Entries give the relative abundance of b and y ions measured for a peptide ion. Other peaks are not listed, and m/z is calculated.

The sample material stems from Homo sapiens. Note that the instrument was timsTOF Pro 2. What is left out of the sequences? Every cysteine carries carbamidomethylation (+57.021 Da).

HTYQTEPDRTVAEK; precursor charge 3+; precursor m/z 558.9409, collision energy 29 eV
<peaks>
    458.248=0.697 y8++
    631.283=0.579 b5
    637.323=0.908 y11++
    700.334=1.000 b12++
    718.854=0.744 y12++
    760.326=0.368 b6
    764.855=0.763 b13++
    769.378=0.934 y13++
    915.489=0.362 y8
    1044.532=0.441 y9
</peaks>

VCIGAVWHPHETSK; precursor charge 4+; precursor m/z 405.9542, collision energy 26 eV
<peaks>
    335.193=0.854 y3
    430.212=0.862 b4
    501.249=0.423 b5
    511.246=0.902 y8++
    601.294=1.000 y5
    624.810=0.585 y11++
    681.352=0.667 y12++
    698.347=0.537 y6
    835.406=0.740 y7
    1021.485=0.683 y8
</peaks>

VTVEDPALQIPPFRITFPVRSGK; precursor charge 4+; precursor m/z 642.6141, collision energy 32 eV
<peaks>
    429.234=0.134 b4
    544.261=0.160 b5
    641.314=0.260 b6
    643.389=0.230 y6
    702.909=0.390 y12++
    712.351=0.223 b7
    751.436=1.000 y13++
    790.457=0.349 y7
    807.978=0.450 y14++
    825.435=0.703 b8
    872.007=0.216 y15++
    891.505=0.509 y8
    953.494=0.160 b9
    964.067=0.312 y17++
    1004.589=0.361 y9
    1012.594=0.204 y18++
    1134.629=0.342 y20++
</peaks>

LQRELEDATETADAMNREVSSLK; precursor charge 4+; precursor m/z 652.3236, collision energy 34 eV
<peaks>
    347.229=0.389 y3
    434.261=0.292 y4
    442.727=0.513 b7++
    478.246=0.381 b8++
    527.294=0.212 b4
    528.770=0.500 b9++
    533.329=0.730 y5
    567.800=0.575 y10++
    593.291=0.420 b10++
    625.314=0.704 y11++
    640.378=0.394 b5
    660.832=0.743 y12++
    711.356=1.000 y13++
    769.420=0.828 b6
    772.365=0.203 b14++
    775.878=0.611 y14++
    818.473=0.336 y7
    826.401=0.659 y15++
    861.920=0.314 y16++
    884.447=0.487 b7
    919.433=0.460 y17++
    932.516=0.394 y8
    955.484=0.323 b8
    983.955=0.708 y18++
    1037.479=0.097 b18++
    1040.497=0.341 y19++
    1056.532=0.292 b9
    1134.594=0.310 y10
    1185.575=0.478 b10
    1249.620=0.319 y11
    1320.658=0.155 y12
</peaks>

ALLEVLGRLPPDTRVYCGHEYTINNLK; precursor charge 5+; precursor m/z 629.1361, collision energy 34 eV
<peaks>
    374.240=0.865 y3
    488.283=0.875 y4
    601.367=1.000 y5
    702.414=0.490 y6
    865.478=0.750 y7
    977.533=0.823 b17++
    994.520=0.958 y8
    1188.601=0.479 y10
</peaks>

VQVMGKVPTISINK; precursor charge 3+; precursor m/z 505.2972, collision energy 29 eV
<peaks>
    261.156=0.622 y2
    374.240=0.452 y3
    386.732=0.695 y7++
    461.272=0.390 y4
    515.265=0.525 b5
    527.310=0.294 b10++
    528.824=0.565 y10++
    574.356=0.469 y5
    594.344=0.672 y11++
    643.360=1.000 b6
    643.879=0.508 y12++
    675.404=0.378 y6
    684.389=0.689 b13++
    707.908=0.751 y13++
    742.428=0.062 b7
    772.456=0.622 y7
    871.525=0.384 y8
    1056.641=0.418 y10
    1187.682=0.367 y11
</peaks>

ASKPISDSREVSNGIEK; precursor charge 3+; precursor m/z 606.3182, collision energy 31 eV
<peaks>
    147.113=0.036 y1
    287.171=0.536 b3
    516.278=0.597 y9++
    559.794=0.206 y10++
    617.307=0.508 y11++
    647.336=0.327 y6
    660.823=0.524 y12++
    699.367=0.444 b7
    714.857=0.439 b14++
    717.365=0.250 y13++
    765.892=1.000 y14++
    771.400=0.218 b15++
    835.921=0.605 b16++
    875.447=0.298 y8
</peaks>

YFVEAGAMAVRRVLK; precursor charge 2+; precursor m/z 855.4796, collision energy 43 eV
<peaks>
    410.207=0.085 b3
    539.250=1.000 b4
    972.614=0.179 y8
    1171.709=0.085 y11
    1195.593=0.642 b11
</peaks>